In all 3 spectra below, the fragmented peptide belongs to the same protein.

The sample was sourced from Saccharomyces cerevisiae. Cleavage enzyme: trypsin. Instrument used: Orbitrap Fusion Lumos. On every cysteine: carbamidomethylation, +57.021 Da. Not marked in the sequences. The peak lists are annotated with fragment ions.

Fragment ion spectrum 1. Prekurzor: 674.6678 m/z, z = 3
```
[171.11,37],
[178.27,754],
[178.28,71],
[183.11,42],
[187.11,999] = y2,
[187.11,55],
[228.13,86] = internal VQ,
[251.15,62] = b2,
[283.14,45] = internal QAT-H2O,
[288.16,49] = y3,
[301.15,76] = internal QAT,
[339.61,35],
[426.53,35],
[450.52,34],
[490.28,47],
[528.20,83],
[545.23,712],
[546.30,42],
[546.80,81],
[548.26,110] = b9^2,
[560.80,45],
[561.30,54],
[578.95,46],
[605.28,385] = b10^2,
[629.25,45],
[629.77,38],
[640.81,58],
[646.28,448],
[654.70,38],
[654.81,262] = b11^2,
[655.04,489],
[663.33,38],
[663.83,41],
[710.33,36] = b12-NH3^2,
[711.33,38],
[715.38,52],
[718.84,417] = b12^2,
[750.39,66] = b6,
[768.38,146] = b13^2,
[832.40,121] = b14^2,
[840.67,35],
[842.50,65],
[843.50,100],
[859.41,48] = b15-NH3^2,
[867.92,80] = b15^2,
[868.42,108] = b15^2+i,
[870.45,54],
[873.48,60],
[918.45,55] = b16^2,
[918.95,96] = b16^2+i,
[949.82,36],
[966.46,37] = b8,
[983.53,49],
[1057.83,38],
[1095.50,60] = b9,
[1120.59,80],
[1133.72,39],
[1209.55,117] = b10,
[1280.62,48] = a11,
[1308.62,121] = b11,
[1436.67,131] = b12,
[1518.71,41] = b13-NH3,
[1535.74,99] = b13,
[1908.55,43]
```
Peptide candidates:
  LHERVDSEENVQVQATPA (secure, 99%)

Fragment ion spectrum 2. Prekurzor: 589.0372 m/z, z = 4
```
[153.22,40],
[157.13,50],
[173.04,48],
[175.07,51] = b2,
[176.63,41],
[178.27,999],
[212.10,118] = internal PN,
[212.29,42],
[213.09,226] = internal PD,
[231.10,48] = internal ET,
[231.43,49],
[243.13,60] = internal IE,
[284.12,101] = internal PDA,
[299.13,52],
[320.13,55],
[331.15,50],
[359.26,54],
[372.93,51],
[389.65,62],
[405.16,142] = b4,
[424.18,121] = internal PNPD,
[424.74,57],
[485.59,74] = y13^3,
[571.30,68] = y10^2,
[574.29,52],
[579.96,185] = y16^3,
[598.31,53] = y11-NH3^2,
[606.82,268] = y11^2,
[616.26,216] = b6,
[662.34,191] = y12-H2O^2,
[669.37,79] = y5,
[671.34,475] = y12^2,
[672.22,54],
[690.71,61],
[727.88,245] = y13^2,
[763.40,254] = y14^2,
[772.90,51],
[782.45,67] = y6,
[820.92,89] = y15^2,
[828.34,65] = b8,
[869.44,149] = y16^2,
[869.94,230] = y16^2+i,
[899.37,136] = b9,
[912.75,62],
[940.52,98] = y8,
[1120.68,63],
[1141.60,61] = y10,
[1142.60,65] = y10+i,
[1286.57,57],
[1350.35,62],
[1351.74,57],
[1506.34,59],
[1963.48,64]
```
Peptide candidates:
  SSETPNPDAIEASNGTIQEHKK (secure, 99%)

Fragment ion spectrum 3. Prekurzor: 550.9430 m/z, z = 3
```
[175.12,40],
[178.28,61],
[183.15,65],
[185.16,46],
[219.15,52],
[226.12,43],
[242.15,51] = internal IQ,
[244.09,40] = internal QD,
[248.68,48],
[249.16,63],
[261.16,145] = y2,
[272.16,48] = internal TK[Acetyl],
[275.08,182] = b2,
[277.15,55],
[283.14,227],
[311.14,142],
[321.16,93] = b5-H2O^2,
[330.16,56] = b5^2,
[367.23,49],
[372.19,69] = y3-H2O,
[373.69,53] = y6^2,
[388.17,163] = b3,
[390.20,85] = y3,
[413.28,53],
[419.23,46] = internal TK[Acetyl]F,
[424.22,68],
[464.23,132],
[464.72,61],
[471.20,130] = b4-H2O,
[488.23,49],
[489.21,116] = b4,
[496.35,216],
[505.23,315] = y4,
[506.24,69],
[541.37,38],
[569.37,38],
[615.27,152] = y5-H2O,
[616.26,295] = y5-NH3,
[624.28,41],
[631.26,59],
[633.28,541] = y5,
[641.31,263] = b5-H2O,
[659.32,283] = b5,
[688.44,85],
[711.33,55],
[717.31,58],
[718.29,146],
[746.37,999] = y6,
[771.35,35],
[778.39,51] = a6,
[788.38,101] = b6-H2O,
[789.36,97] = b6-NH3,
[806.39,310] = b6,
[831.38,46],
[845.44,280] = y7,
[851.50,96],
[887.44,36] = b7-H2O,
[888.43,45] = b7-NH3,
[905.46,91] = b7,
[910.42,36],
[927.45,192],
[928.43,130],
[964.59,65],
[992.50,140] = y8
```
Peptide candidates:
  NCLTK[Acetyl]FVIQDENK (probable, 90%)

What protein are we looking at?
DNA replication regulator SLD3 (SLD3, P53135).

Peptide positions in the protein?
NCLTKFVIQDENK (242-254), SSETPNPDAIEASNGTIQEHKK (358-379), LHERVDSEENVQVQATPA (585-602).

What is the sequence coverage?
53 of the 668 residues, or 8%.